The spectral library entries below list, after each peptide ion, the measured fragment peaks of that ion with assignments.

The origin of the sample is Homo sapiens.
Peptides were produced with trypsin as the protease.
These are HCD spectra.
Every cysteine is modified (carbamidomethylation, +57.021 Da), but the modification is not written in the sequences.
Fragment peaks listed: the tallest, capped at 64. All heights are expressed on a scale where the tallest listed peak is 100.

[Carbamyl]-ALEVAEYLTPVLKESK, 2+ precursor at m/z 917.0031
BEGIN PEAKS
357.177, 100 "b3"
228.134, 71 "b2"
456.244, 60 "b4"
800.490, 49 "y7"
527.286, 30 "b5"
243.134, 27 "internal-LE"
901.537, 25 "y8"
1377.766, 25 "y12"
129.102, 24 "y1-H2O"
491.284, 23 "y4"
604.368, 21 "y5"
169.097, 18
1177.679, 18 "y10"
234.144, 11 "y2"
314.170, 10
1014.615, 9 "y9"
656.328, 9 "b6"
1306.715, 9 "y11"
332.159, 8
1476.832, 7 "y13"
438.310, 7 "internal-PVLK"
185.128, 7
171.112, 7 "internal-VA"
412.263, 6
378.205, 6 "internal-YLT"
345.179, 6 "y3-H2O"
197.128, 6 "internal-PV"
497.345, 5
451.583, 5
614.070, 5
251.510, 4
141.101, 4
157.133, 4
166.902, 4
161.827, 4
153.133, 4
126.927, 4
END PEAKS
Posterior probability: 99%

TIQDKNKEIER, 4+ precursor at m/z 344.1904
BEGIN PEAKS
175.119, 100 "y1"
129.102, 47
417.245, 45 "y3"
403.205, 38
300.659, 37
571.795, 36 "y9-NH3²⁺"
304.162, 33 "y2"
120.081, 31
546.288, 29 "y4"
187.144, 28 "a2"
460.226, 26
147.113, 25
136.076, 22
571.301, 21 "y9-H2O²⁺"
326.182, 21
257.150, 19
788.427, 19 "y6"
381.532, 18
169.134, 16
516.278, 16 "y8²⁺"
197.128, 15 "b2-H2O"
541.345, 15
674.383, 15 "y5"
325.199, 14
610.331, 14
381.203, 12
346.183, 12
130.086, 11
413.287, 11
563.281, 11
458.765, 10 "y7²⁺"
177.102, 10
482.191, 10
226.118, 10
115.087, 9
200.128, 9
528.278, 8 "y4-H2O"
110.071, 8
272.172, 8
562.789, 7
246.182, 7
158.093, 7 "y1-NH3"
580.306, 7 "y9²⁺"
524.320, 7
285.146, 7
327.191, 7
240.135, 7
375.529, 7
369.225, 7
452.177, 7
204.134, 6
456.257, 6
469.205, 6
312.198, 6
209.129, 6 "y3²⁺"
600.309, 6
225.124, 6
363.676, 6
354.669, 6
335.171, 5
375.857, 5
265.128, 5
209.092, 5
355.160, 5
END PEAKS
Posterior probability: 99%

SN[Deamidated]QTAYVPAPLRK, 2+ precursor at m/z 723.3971
BEGIN PEAKS
681.446, 100 "y6"
943.580, 37 "y8"
780.517, 24 "y7"
1014.619, 20 "y9"
1115.668, 11 "y10"
485.203, 11 "b5-H2O"
503.214, 10 "b5"
553.351, 10
414.166, 10 "b4-H2O"
331.128, 9 "b3"
666.279, 9 "b6"
513.354, 9 "y4"
432.176, 8 "b4"
648.271, 7 "b6-H2O"
203.068, 6 "b2"
136.077, 4 "imm. Y"
664.423, 4 "y6-NH3"
765.349, 4 "b7"
815.489, 3
747.339, 3 "b7-H2O"
649.267, 3
336.158, 3 "internal-TAY"
652.421, 3
584.395, 3 "y5"
714.396, 3 "p-H2O²⁺"
447.193, 3
535.341, 3 "internal-PAPLR"
613.363, 3 "y11-H2O²⁺"
496.330, 2 "y4-NH3"
212.104, 2 "internal-QT-H2O"
220.095, 2
327.133, 2
230.116, 2 "internal-QT"
468.179, 2
244.095, 2 "internal-N[Deamidated]Q"
313.117, 1 "b3-H2O"
631.240, 1
357.144, 1
415.160, 1
638.285, 1 "a6"
175.073, 1 "a2"
886.519, 1
END PEAKS
Posterior probability: 98%

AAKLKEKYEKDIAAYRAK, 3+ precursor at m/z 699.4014
BEGIN PEAKS
129.102, 100 "y1-H2O"
679.388, 50 "y6"
137.116, 40
913.507, 27 "y15²⁺"
907.499, 25 "y8"
792.472, 23 "y7"
608.351, 20 "y5"
856.970, 20 "y14²⁺"
110.071, 16
384.260, 16 "b4"
709.401, 13 "b12²⁺"
792.922, 11 "y13²⁺"
652.864, 11 "b11²⁺"
518.301, 11 "y9²⁺"
136.076, 11 "imm. Y"
240.135, 10
537.317, 10 "y4"
595.850, 6 "b10²⁺+i"
978.053, 6
271.177, 5 "b3"
130.050, 5
141.102, 5
652.042, 5 "y16³⁺"
728.902, 5
120.081, 5
155.127, 4
664.357, 4 "y11²⁺"
643.855, 4 "b11-H2O²⁺"
904.995, 4 "y15-NH3²⁺"
143.081, 4 "b2"
595.347, 4 "b10²⁺"
378.177, 4
689.872, 4
115.087, 4 "a2"
187.108, 4
385.169, 4
147.076, 4
1061.598, 4 "b9"
806.435, 4
512.353, 4 "b5"
215.140, 4
169.098, 4
1035.572, 4
138.055, 4
366.250, 4 "b4-H2O"
414.688, 3
662.359, 3 "y6-NH3"
200.139, 3 "y2-H2O"
1327.699, 3 "y11"
685.398, 3
273.119, 3
101.071, 3
793.460, 3
623.393, 3 "b6-H2O"
406.477, 3
243.107, 3
575.340, 3
186.124, 3
181.138, 3
413.161, 3
574.457, 3
155.081, 3
546.724, 3
242.187, 3 "internal-KL"
END PEAKS
Posterior probability: 99%

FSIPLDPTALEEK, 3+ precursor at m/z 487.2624
BEGIN PEAKS
326.173, 100 "internal-PLD"
183.150, 70 "internal-IP-CO"
120.082, 60 "imm. F"
589.322, 41 "y5"
769.413, 38 "y7-H2O"
211.145, 32 "internal-IP"
258.146, 32 "y2-H2O"
700.354, 31
690.370, 27 "y6"
207.114, 27 "a2"
387.189, 26 "y3-H2O"
276.157, 26 "y2"
235.109, 20 "b2"
787.423, 19 "y7"
518.285, 18 "y4"
330.183, 17 "b3-H2O"
884.439, 16 "y8-H2O"
129.103, 15 "y1-H2O"
162.092, 14
672.359, 13 "y6-H2O"
394.215, 12 "y7²⁺"
405.200, 11 "y3"
217.098, 11 "b2-H2O"
171.114, 11 "internal-PT-CO"
147.113, 10 "y1"
240.135, 10
296.162, 9
252.135, 9 "internal-PTA-H2O"
130.087, 9 "y1-NH3"
427.236, 9 "b4-H2O"
181.098, 8 "internal-PT-H2O"
243.135, 8 "internal-LE"
173.129, 8
445.247, 8 "b4"
185.129, 7 "internal-AL"
270.146, 7 "internal-PTA"
259.093, 7 "internal-EE"
157.134, 7 "internal-AL-CO"
547.793, 7 "y10-H2O²⁺"
997.524, 6 "y9-H2O"
199.109, 6 "internal-PT"
254.187, 6
425.204, 6
280.166, 5
494.264, 5
512.274, 5 "internal-PTALE"
268.167, 5
314.146, 5
332.160, 5
397.211, 4
372.178, 4 "internal-LEE"
245.129, 4
439.258, 4 "internal-IPLD"
751.402, 4
229.119, 4 "internal-LD"
417.252, 4 "a4"
217.133, 3
355.237, 3
383.230, 3 "internal-PTAL"
285.161, 3
369.178, 3
623.306, 3
840.413, 3
641.319, 3 "internal-PTALEE"
END PEAKS
Posterior probability: 99%